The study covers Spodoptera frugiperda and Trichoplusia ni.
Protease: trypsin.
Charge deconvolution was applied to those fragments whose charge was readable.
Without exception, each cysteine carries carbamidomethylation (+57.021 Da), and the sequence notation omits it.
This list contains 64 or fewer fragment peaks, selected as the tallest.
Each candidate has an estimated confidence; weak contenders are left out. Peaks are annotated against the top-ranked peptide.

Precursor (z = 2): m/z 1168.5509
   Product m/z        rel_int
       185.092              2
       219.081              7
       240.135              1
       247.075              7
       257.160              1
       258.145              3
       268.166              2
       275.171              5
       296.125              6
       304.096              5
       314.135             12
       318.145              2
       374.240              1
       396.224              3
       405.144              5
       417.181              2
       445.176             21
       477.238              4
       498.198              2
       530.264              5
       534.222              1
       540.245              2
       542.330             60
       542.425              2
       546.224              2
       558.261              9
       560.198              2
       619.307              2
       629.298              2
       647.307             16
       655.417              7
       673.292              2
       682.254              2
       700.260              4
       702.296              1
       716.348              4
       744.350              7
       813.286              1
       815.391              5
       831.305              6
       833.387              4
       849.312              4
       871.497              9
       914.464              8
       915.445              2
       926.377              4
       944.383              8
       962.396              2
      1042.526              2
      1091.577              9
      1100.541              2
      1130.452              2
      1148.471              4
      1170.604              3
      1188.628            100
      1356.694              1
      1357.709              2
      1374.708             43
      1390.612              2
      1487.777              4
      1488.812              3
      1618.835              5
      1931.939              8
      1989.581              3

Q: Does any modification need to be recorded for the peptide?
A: Modifications to report: none.

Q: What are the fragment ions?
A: 185.09 (PS internal); 219.08 (a2); 247.08 (b2); 257.16 (y2-H2O); 258.15 (y2-NH3); 268.17 (PAV internal); 275.17 (y2); 296.13 (PSE-H2O internal); 304.10 (b3); 314.14 (PSE internal); 318.15 (PGY internal); 374.24 (y3); 396.22 (PAVQ internal); 405.14 (b4); 445.18 (PSEM internal); 534.22 (PGYSE internal); 542.33 (y5); 558.26 (PSEMI internal); 647.31 (PGYSEL internal); 655.42 (y6); 700.26 (b7-H2O); 831.31 (b8-H2O); 849.31 (b8); 871.50 (y8); 944.38 (b9-H2O); 962.40 (b9); 1091.58 (y10); 1148.47 (b10); 1188.63 (y11); 1356.69 (y12-H2O); 1374.71 (y12); 1618.84 (y14)

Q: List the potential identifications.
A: DMGTPSEMIWPGYSELPAVQK
Conf.: near certain

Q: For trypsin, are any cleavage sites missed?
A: None were missed.